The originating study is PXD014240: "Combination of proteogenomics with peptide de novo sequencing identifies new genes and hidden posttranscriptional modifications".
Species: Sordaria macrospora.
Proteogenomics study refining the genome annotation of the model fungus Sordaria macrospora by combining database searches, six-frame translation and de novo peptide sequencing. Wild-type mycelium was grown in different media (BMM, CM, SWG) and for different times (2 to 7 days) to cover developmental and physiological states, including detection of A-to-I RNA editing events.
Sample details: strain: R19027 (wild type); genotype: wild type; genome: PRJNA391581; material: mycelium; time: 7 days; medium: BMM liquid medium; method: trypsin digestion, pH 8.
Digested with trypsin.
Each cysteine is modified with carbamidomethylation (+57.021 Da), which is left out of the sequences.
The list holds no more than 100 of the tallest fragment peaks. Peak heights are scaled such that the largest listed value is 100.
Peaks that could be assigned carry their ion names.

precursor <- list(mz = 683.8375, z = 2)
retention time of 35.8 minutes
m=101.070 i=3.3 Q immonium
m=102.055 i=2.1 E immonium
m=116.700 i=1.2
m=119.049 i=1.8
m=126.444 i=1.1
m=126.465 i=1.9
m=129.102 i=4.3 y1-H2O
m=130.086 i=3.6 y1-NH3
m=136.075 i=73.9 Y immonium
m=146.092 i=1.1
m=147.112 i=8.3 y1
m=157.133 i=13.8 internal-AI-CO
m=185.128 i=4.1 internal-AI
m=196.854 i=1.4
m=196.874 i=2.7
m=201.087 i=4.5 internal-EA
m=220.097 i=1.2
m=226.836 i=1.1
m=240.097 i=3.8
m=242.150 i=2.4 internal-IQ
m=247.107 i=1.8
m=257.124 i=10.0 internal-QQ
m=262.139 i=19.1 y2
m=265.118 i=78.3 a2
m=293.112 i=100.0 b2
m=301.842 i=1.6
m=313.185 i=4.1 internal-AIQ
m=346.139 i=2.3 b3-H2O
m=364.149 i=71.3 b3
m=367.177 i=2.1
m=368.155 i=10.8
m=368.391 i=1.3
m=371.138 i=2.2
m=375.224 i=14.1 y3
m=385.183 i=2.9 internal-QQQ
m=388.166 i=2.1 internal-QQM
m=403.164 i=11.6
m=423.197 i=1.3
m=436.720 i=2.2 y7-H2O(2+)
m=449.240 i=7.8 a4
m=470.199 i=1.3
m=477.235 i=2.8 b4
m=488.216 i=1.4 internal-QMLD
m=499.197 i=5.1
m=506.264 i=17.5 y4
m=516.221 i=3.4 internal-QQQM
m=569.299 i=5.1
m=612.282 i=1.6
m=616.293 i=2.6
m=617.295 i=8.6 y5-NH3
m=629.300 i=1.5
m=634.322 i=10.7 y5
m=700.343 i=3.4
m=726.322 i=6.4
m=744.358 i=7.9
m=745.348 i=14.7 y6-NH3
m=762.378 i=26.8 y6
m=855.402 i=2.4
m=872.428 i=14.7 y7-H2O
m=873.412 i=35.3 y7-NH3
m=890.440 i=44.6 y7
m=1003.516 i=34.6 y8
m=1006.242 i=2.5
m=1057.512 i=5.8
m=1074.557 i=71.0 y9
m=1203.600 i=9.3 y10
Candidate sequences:
1) YEAIQQQMLDK, probability 99%
Share of listed intensity explained: 88%
From protein: V-type proton ATPase catalytic subunit A (SMACR_07533, A0A8S8ZUJ3)
Species: Sordaria macrospora